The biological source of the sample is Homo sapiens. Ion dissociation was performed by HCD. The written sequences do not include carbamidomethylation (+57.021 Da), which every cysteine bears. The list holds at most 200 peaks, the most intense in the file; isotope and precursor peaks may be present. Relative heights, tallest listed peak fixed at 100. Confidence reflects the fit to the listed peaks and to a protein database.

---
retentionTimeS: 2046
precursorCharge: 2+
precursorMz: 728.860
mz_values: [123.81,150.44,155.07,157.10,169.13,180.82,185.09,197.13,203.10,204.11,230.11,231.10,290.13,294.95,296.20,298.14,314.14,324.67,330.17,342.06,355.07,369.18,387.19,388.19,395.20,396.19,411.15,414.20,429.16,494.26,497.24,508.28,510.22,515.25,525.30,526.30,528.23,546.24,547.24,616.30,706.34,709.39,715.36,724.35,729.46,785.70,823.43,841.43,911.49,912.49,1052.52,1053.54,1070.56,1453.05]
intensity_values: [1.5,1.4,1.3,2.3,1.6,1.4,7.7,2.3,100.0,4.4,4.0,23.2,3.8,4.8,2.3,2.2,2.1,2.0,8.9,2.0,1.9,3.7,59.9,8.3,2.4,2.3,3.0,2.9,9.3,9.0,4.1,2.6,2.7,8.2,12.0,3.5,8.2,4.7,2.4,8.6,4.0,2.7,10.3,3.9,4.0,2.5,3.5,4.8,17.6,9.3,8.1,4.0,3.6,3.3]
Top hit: TEVSEPVVTQPSPS
Probability correct: 99%
PTMs: none | Theoretical neutral mass: 1455.7093 Da | Neutral mass: 1455.705 Da
Ion assignments:
| m/z | ion |
|---|---|
| 203.10 | y(2) |
| 387.19 | y(4) |
| 231.10 | b(2) |
| 911.49 | y(9) |
| 525.30 | PVVTQ internal |
| 715.36 | y(7) |
| 912.49 | y(9) M+1 |
| 330.17 | b(3) |
| 616.30 | y(6) |
| 388.19 | y(4) M+1 |
| 528.23 | b(5)-H2O |
| 515.25 | y(5) |
| 1052.52 | b(10)-H2O |
| 185.09 | y(2)-H2O |
| 841.43 | b(8) |
| 546.24 | b(5) |
| 204.11 | y(2) M+1 |
| 497.24 | y(5)-H2O |
| 230.11 | TQ internal |
| 724.35 | b(7)-H2O |
| 290.13 | y(3) |
| 369.18 | y(4)-H2O |
| 823.43 | b(8)-H2O |
| 414.20 | TQPS internal |
| 197.13 | PV internal |
| 296.20 | PVV internal |
| 314.14 | SEP internal |
| 169.13 | PV-CO internal |